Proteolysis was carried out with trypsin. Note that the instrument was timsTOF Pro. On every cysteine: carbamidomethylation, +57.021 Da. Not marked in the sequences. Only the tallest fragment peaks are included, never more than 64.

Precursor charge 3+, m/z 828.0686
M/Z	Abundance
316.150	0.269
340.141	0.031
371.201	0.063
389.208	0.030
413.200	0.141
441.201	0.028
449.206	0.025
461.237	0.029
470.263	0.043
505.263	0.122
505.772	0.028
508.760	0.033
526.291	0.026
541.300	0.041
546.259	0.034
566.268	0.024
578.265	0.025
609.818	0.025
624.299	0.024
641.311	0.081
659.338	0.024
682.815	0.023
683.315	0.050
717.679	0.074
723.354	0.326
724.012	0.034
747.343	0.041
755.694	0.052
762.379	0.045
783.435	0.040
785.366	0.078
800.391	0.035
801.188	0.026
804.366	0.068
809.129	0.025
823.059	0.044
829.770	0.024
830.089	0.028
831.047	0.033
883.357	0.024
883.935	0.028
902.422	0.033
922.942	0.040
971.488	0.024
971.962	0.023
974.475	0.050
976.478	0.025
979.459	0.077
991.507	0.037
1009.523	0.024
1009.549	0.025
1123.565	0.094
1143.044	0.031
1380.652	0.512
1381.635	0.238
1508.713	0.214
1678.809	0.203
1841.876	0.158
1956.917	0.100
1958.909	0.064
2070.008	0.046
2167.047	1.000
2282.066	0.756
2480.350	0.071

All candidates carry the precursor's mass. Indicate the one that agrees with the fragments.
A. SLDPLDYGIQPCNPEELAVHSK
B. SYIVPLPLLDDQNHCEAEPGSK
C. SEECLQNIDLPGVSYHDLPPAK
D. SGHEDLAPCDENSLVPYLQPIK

It is A, SLDPLDYGIQPCNPEELAVHSK. The matched b and y ions number 21 for A, 0 for B, 0 for C and 0 for D.

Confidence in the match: very high, 99%
Peak labels: y19 = 2167.047, y20 = 2282.066, y12 = 1380.652, b3 = 316.150, y13 = 1508.713, y15 = 1678.809, y16 = 1841.876, b4 = 413.200, y9^2+ = 505.263, y17 = 1956.917, y10 = 1123.565, b6 = 641.311, b7 = 804.366, y3 = 371.201, b9 = 974.475, y18 = 2070.008, y4 = 470.263, y5 = 541.300, y7 = 783.435, y9-H2O = 991.507, b5 = 526.291, int PLDYGI = 659.338, y9 = 1009.523